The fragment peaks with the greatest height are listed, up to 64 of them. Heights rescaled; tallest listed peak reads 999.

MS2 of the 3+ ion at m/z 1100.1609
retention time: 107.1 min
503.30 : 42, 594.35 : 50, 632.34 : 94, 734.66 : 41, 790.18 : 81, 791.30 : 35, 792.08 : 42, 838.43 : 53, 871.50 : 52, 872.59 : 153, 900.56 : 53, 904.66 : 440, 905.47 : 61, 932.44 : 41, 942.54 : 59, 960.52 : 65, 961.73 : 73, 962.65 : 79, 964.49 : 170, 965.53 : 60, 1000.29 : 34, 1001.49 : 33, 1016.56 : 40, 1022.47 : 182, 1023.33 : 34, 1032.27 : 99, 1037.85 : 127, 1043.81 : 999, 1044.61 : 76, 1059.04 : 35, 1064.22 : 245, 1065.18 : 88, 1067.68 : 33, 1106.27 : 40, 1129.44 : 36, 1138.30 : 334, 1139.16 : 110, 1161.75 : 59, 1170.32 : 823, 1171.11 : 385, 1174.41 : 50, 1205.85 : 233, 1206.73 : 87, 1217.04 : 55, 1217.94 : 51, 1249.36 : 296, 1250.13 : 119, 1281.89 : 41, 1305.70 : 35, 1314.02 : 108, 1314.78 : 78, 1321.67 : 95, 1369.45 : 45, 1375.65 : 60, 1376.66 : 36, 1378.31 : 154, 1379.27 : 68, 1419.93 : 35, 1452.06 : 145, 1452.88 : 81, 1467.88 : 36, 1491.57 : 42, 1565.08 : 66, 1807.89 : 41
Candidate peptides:
#1 GLPEFEESAPDGFDPENPYKDPVAM[+15.9949]VEM[+15.9949]R (fairly confident, 90%)
Modified residues: oxidation on M25 and oxidation on M28; Formula: C144H212N34O51S2; Calculated mass: 3297.4482 Da; Precursor mass error: +3.8 ppm; Precursor neutral mass: 3297.461 Da; Residues whose order the peaks leave open: G1-L2, P3-E4, P10-D11, G12-D14, P15-N17, P18-D21, P22-R29
Peaks accounted for:
503.30 : 42 <none>, 594.35 : 50 <none>, 632.34 : 94 <none>, 734.66 : 41 <none>, 790.18 : 81 <none>, 791.30 : 35 <none>, 792.08 : 42 <none>, 838.43 : 53 <none>, 871.50 : 52 <b8-H2O>, 872.59 : 153 <none>, 900.56 : 53 <none>, 904.66 : 440 <y15²⁺>, 905.47 : 61 <none>, 932.44 : 41 <a9>, 942.54 : 59 <b9-H2O>, 960.52 : 65 <b9>, 961.73 : 73 <none>, 962.65 : 79 <none>, 964.49 : 170 <y8>, 965.53 : 60 <y8+i>, 1000.29 : 34 <none>, 1001.49 : 33 <none>, 1016.56 : 40 <none>, 1022.47 : 182 <none>, 1023.33 : 34 <none>, 1032.27 : 99 <none>, 1037.85 : 127 <none>, 1043.81 : 999 <y27³⁺>, 1044.61 : 76 <none>, 1059.04 : 35 <none>, 1064.22 : 245 <y18²⁺>, 1065.18 : 88 <none>, 1067.68 : 33 <none>, 1106.27 : 40 <none>, 1129.44 : 36 <none>, 1138.30 : 334 <none>, 1139.16 : 110 <none>, 1161.75 : 59 <none>, 1170.32 : 823 <y20²⁺>, 1171.11 : 385 <none>, 1174.41 : 50 <none>, 1205.85 : 233 <y21²⁺>, 1206.73 : 87 <none>, 1217.04 : 55 <none>, 1217.94 : 51 <none>, 1249.36 : 296 <y22²⁺>, 1250.13 : 119 <none>, 1281.89 : 41 <none>, 1305.70 : 35 <none>, 1314.02 : 108 <y23²⁺>, 1314.78 : 78 <none>, 1321.67 : 95 <none>, 1369.45 : 45 <none>, 1375.65 : 60 <none>, 1376.66 : 36 <none>, 1378.31 : 154 <y24²⁺>, 1379.27 : 68 <none>, 1419.93 : 35 <none>, 1452.06 : 145 <y25²⁺>, 1452.88 : 81 <none>, 1467.88 : 36 <y12>, 1491.57 : 42 <b14>, 1565.08 : 66 <none>, 1807.89 : 41 <y15>

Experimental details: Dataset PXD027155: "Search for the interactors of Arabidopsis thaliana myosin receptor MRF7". The origin of the sample is Arabidopsis thaliana. Sample details: strain: Col-0; material: whole seedlings; genotype: overexpression of GFP-MRF7; treatment: GFP-Trap pull-down; time: 2 weeks; medium: half-strength MS agar; extract: GFP-Trap co-immunoprecipitate, in-gel trypsin digest. Protease for the digest: trypsin. Peptides were fragmented with CID and the spectra were recorded on LTQ Orbitrap Velos. Fragment tolerance: 0.5 m/z.